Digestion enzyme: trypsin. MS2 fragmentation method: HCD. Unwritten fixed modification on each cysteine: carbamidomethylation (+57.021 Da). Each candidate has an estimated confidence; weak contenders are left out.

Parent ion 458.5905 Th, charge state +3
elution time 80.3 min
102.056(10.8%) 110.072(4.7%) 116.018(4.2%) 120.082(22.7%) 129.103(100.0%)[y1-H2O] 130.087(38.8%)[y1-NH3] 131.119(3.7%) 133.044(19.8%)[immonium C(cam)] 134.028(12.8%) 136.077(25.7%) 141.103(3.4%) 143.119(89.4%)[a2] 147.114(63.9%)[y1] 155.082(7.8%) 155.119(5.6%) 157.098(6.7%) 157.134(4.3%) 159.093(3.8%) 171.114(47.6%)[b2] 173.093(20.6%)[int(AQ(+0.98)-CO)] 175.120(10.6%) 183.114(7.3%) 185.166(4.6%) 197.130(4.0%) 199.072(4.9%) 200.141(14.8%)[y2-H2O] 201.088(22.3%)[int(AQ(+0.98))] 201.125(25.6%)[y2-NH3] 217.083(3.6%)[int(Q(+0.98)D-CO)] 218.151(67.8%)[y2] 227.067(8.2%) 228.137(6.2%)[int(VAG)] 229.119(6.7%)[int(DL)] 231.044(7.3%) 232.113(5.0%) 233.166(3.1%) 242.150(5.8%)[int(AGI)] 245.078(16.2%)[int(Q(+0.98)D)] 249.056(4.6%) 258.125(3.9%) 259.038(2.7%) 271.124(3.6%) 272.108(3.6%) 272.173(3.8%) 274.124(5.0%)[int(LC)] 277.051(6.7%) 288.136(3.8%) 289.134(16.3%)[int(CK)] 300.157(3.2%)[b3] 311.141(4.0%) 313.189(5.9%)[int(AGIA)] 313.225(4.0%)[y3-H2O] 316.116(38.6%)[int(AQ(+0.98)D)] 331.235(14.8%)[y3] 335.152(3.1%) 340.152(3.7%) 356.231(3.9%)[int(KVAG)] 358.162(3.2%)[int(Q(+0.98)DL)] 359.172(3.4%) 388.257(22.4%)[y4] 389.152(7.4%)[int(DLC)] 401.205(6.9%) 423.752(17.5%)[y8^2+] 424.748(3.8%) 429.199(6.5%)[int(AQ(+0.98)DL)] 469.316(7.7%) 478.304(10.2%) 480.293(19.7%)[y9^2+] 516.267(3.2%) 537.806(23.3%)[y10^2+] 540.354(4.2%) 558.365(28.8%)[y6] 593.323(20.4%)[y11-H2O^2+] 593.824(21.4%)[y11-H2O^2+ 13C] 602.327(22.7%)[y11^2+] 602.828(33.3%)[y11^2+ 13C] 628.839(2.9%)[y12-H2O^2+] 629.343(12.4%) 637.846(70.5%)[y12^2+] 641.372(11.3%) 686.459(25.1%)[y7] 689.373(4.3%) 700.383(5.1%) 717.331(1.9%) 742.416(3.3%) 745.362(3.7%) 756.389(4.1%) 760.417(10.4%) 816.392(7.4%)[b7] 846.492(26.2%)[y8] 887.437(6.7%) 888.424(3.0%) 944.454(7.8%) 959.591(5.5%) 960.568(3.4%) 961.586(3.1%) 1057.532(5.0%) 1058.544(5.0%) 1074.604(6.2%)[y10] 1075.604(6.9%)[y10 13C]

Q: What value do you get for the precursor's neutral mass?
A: 1372.750 Da, found by subtracting 1.00728 from the m/z and multiplying the difference by 3.

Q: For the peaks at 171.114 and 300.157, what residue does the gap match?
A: Observed difference: 129.043. Matching residue: glutamine (Q) with deamidation. Residue mass: 129.043.

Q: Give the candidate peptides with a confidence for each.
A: VAQ(+0.98)DLCKVAGIAK (0.99)